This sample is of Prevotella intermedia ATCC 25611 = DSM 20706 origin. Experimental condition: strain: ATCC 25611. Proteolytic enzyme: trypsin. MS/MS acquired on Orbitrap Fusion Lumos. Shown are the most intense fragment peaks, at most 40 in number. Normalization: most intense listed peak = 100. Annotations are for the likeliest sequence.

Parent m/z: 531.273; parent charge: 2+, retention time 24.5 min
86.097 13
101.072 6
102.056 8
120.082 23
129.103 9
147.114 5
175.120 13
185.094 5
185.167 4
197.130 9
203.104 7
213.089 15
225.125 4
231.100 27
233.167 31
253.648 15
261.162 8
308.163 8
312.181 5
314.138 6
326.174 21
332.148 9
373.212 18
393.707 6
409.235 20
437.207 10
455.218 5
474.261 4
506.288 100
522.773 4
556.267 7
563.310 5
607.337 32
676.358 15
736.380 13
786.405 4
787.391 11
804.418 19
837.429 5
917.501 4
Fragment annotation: 86.097 imm. L/I | 101.072 imm. Q | 102.056 imm. E | 175.120 y1 | 197.130 a2 | 203.104 int(TE-CO) | 213.089 int(TE-H2O) | 225.125 b2 | 231.100 int(TE) | 253.648 y4(2+) | 308.163 b3-H2O | 312.181 y2 | 314.138 int(TET-H2O) | 326.174 b3 | 332.148 int(TET) | 409.235 y3 | 437.207 b4-H2O | 455.218 b4 | 506.288 y4 | 556.267 b5 | 607.337 y5 | 736.380 y6 | 837.429 y7
Proposed sequence: (pyro)-QITETPPHR
Conf.: confident, 99%
Other contenders: none close
Modified residues: cyclisation to pyroglutamate on the N-terminus; Molecular formula: C46H72N14O15; Calculated monoisotopic mass: 1060.5302 Da; Matched intensity: 67%; Backbone bonds with an ion: 7 of 8; Measured neutral mass: 1060.531 Da